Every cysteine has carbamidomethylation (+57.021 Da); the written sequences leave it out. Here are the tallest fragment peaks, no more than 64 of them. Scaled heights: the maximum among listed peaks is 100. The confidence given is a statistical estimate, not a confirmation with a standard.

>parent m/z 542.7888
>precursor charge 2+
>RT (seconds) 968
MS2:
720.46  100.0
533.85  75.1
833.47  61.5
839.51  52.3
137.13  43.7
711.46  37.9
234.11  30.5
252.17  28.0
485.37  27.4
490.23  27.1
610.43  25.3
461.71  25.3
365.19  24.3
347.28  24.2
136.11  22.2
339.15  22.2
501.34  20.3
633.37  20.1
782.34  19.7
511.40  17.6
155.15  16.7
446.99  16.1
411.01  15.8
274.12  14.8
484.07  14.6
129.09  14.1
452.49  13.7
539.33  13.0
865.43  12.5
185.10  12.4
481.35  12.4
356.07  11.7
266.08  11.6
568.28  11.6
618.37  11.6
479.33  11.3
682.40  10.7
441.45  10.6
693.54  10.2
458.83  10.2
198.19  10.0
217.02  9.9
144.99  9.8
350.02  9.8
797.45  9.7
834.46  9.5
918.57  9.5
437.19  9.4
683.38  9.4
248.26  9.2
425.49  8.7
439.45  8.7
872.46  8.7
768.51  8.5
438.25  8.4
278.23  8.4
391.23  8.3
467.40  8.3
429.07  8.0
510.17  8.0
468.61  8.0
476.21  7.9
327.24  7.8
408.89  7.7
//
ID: SGTGATATVSPK[+8.0142] [confident, 99%]
PTMs: a heavy SILAC label on K12
Error: -1.9 ppm
Explained intensity: 38%
Bond coverage: 9 of 11
From protein: Actin-histidine N-methyltransferase (SETD3, Q86TU7)
Residues: 12-23
Protein's organism: Homo sapiens
Assignments:
- 533.85: prec-H2O++
- 833.47: b10
- 839.51: y9
- 137.13: y1-H2O
- 711.46: y7
- 234.11: y2-H2O
- 252.17: y2
- 610.43: y6
- 339.15: y3
- 782.34: y8
- 155.15: y1
- 539.33: y5
- 144.99: b2
- 834.46: b10 13C

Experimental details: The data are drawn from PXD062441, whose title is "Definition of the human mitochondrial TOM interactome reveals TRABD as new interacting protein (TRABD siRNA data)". The biological source of the sample is Homo sapiens. The sample: strain: HEK293 Flp-In T-REx; material: whole cell lysate; medium: SILAC DMEM high glucose with 10% dialyzed FBS; time: 72 h after siRNA transfection; silac mix: TRABD siRNA versus non-targeting siRNA. Protein digestion was performed with trypsin. Fragmentation by HCD; spectra measured on Orbitrap Ascend. Fragment masses are of low resolution, good to about 0.5 m/z.